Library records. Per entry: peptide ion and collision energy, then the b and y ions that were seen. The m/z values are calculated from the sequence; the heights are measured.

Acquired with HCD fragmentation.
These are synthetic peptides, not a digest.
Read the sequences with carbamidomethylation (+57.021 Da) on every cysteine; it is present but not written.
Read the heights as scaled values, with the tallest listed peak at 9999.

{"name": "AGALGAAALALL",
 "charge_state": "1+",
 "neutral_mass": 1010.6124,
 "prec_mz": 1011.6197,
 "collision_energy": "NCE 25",
 "mz_values": [313.187, 370.208, 441.246, 512.283, 571.381, 583.320, 696.404, 767.441, 812.524, 880.525],
 "intensity_values": [300, 200, 1000, 2500, 200, 5497, 6601, 9999, 100, 3999],
 "assignment": ["b4", "b5", "b6", "b7", "y6", "b8", "b9", "b10", "y9", "b11"]}

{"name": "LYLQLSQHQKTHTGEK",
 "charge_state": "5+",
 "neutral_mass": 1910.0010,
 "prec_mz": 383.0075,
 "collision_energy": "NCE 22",
 "mz_values": [147.113, 277.155, 333.177, 355.853, 390.239, 398.539, 400.717, 427.550, 434.225, 464.746, 465.244, 507.930, 518.297, 533.275, 545.625, 597.305, 640.821, 672.331, 697.363],
 "intensity_values": [400, 3300, 200, 500, 1400, 500, 400, 9999, 300, 200, 5297, 500, 800, 1600, 400, 200, 900, 200, 200],
 "assignment": ["y1", "b2", "y3", "y9+++", "b3", "y10+++", "y7++", "y11+++", "y4", "y8++", "y12+++", "y13+++", "b4", "y9++", "y14+++", "y10++", "y11++", "y6", "y12++"]}

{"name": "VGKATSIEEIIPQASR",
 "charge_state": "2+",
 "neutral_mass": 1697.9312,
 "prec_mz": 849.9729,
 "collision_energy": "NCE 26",
 "mz_values": [285.192, 356.229, 457.277, 544.309, 558.299, 657.393, 671.383, 771.928, 784.468, 786.436, 800.439, 913.510, 915.478, 1028.562, 1042.553, 1141.646, 1155.637, 1242.669, 1343.717, 1414.754],
 "intensity_values": [1250, 2084, 1250, 1250, 9999, 1666, 2917, 1666, 1666, 833, 833, 1666, 1250, 2084, 5414, 3750, 2084, 2500, 2500, 1666],
 "assignment": ["b3", "b4", "b5", "b6", "y5", "b7", "y6", "y14++", "y7", "b8", "y15++", "y8", "b9", "b10", "y9", "b11", "y10", "y11", "y12", "y13"]}

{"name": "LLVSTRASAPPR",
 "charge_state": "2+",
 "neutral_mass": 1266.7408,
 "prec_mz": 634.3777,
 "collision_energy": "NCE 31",
 "mz_values": [175.119, 227.175, 272.172, 326.244, 369.224, 428.243, 440.262, 471.759, 521.294, 527.294, 577.836, 598.331, 828.494, 899.531, 996.584, 1093.636],
 "intensity_values": [5097, 8300, 800, 1200, 5400, 700, 1100, 1200, 1000, 2400, 1000, 3701, 700, 9999, 800, 1600],
 "assignment": ["y1", "b2", "y2", "b3", "y3", "y8++", "y4", "y9++", "y10++", "y5", "y11++", "y6", "b8", "b9", "b10", "b11"]}

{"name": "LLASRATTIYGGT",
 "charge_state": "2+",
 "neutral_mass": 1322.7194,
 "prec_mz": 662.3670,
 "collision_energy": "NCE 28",
 "mz_values": [120.066, 177.087, 227.175, 234.108, 298.213, 397.172, 407.743, 464.285, 510.256, 541.346, 545.816, 574.327, 602.838, 611.304, 612.383, 713.430, 814.478, 927.562, 939.489, 1026.521, 1090.625, 1097.559, 1147.647, 1204.668, 1210.643],
 "intensity_values": [1000, 1500, 1700, 700, 300, 3899, 500, 500, 300, 400, 300, 300, 100, 200, 300, 1200, 2600, 9999, 200, 600, 6000, 2300, 2099, 700, 200],
 "assignment": ["y1", "y2", "b2", "y3", "b3", "y4", "b8++", "b9++", "y5", "b5", "b10++", "b11++", "b12++", "y6", "b6", "b7", "b8", "b9", "y9", "y10", "b10", "y11", "b11", "b12", "y12"]}

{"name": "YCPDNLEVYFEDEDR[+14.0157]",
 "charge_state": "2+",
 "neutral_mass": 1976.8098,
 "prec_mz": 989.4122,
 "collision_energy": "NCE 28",
 "mz_values": [189.135, 324.101, 433.204, 677.274, 763.308, 824.342, 827.865, 907.881, 987.405, 1086.474, 1215.516, 1328.600, 1442.643, 1654.723],
 "intensity_values": [1400, 5497, 1100, 1100, 900, 5400, 5400, 1300, 9999, 5898, 8197, 2300, 1400, 7402],
 "assignment": ["y1", "b2", "y3", "y5", "b6", "y6", "y13++", "y14++", "y7", "y8", "y9", "y10", "y11", "y13"]}

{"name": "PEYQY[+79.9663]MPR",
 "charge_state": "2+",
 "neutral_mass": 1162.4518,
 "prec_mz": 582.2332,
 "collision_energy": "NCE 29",
 "mz_values": [175.119, 227.103, 272.172, 387.654, 390.166, 403.212, 469.186, 518.225, 646.242, 761.254, 774.300, 892.295, 937.364, 1066.406],
 "intensity_values": [200, 5200, 1200, 300, 1000, 600, 600, 400, 2900, 400, 2300, 200, 9999, 2400],
 "assignment": ["y1", "b2", "y2", "y5++", "b3", "y3", "y6++", "b4", "y4", "b5", "y5", "b6", "y6", "y7"]}